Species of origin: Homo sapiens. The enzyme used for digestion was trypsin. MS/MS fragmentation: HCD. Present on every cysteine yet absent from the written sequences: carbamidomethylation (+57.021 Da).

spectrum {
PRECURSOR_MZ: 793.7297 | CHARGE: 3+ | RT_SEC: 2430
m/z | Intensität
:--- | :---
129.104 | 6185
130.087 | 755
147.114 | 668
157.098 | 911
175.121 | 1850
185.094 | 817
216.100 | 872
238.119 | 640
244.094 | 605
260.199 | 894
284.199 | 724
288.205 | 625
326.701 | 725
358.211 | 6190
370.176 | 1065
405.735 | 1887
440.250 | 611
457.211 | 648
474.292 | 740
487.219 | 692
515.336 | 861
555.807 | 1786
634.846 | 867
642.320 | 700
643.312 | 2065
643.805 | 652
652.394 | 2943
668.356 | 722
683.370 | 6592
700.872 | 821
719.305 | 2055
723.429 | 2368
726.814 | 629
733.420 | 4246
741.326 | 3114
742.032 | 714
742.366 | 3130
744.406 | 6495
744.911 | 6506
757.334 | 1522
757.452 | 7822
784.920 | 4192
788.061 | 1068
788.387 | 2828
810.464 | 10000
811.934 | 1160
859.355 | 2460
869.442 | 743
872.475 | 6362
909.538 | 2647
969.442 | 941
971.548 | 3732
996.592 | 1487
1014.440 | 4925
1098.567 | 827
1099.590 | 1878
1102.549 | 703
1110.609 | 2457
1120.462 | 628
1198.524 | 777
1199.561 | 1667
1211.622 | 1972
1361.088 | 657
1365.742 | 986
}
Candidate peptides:
- (+42.01)-LKDDQDGAEPSANSVSAHNLLR: secure
Theoretical neutral mass: 2378.1462 Da
Mass error: +8.8 ppm
From protein: Spermatogenesis-associated protein 20 (SPATA20, Q8TB22)
Protein positions: 634-655
Species: Homo sapiens
Neutral mass: 2378.167 Da
Stretches of unproven order: D3-Q5, G7-E9, N13-S14, N19-L20
Identified fragments: y1 (175.121); DGA internal (244.094); b2 (284.199); y2 (288.205); y5(2+) (326.701); b6-H2O(2+) (370.176); y7(2+) (405.735); PSANS internal (457.211); KDDQ internal (487.219); y4 (515.336); y10(2+) (555.807); y12(2+) (634.846); b5 (642.320); y5 (652.394); y13(2+) (683.370); y6 (723.429); b14-H2O(2+) (726.814); y21(3+) (742.032); b6 (757.334); p-NH3(3+) (788.061); y7 (810.464); y16(2+) (811.934); y17(2+) (869.442); y8 (909.538); b9 (1014.440); y10 (1110.609); b11 (1198.524); y13 (1365.742)